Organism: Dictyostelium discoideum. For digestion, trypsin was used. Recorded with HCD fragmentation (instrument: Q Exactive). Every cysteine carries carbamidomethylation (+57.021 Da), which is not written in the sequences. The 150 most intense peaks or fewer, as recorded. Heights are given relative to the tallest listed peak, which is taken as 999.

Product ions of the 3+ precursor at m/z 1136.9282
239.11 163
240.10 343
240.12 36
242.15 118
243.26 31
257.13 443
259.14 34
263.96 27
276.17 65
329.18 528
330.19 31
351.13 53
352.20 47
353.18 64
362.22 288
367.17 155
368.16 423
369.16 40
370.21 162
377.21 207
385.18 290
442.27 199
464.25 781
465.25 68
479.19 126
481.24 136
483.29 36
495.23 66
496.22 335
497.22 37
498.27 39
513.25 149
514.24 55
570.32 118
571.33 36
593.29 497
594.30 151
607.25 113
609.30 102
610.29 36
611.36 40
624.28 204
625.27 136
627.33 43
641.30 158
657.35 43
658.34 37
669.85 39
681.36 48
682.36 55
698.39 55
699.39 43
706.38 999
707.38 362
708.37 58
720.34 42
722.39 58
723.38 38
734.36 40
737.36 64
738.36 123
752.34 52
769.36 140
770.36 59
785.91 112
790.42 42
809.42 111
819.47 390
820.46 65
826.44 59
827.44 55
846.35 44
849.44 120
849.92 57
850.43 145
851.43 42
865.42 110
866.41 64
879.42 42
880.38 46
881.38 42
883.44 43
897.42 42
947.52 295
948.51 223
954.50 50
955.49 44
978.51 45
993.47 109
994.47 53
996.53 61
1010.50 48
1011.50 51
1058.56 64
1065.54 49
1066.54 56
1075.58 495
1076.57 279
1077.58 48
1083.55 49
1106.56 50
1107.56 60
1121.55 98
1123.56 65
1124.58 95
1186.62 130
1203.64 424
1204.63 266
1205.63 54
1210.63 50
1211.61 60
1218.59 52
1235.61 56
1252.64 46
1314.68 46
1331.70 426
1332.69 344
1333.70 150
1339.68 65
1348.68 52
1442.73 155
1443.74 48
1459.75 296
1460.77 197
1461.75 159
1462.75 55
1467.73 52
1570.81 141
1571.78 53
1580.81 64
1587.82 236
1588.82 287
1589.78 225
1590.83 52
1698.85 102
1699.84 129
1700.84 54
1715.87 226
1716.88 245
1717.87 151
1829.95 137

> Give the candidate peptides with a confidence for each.
SLQIQQQQQ[Deamidated]QQQLLQQQQQQQILESTTR (fairly high)

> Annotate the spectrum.
242.15: int LQ, 257.13: int QQ, 259.14: y2-NH3, 276.17: y2, 329.18: b3, 330.19: b3 isotope, 370.21: int QIQ, 377.21: y3, 385.18: int QQQ, 442.27: b4, 464.25: y4, 465.25: y4 isotope, 483.29: int LQIQ, 498.27: int QIQQ, 513.25: int QQQQ, 570.32: b5, 571.33: b5 isotope, 593.29: y5, 594.30: y5 isotope, 657.35: y11-H2O++, 681.36: b6-NH3, 698.39: b6, 699.39: b6 isotope, 706.38: y6, 707.38: y6 isotope, 785.91: y13-NH3++, 809.42: b7-NH3, 819.47: y7, 826.44: b7, 849.44: y14-H2O++, 849.92: y14-NH3++, 947.52: y8, 948.51: y8 isotope, 954.50: b8, 1058.56: y9-NH3, 1065.54: b9-H2O, 1066.54: b9-NH3, 1075.58: y9, 1083.55: b9, 1186.62: y10-NH3, 1203.64: y10, 1204.63: y10 isotope, 1211.61: b10, 1314.68: y11-NH3, 1331.70: y11, 1332.69: y11 isotope, 1333.70: y11 2nd isotope, 1339.68: b11, 1442.73: y12-NH3, 1443.74: y12-NH3 isotope, 1459.75: y12, 1467.73: b12, 1570.81: y13-NH3, 1580.81: b13, 1587.82: y13, 1588.82: y13 isotope, 1698.85: y14-NH3, 1715.87: y14, 1716.88: y14 isotope, 1717.87: y14 2nd isotope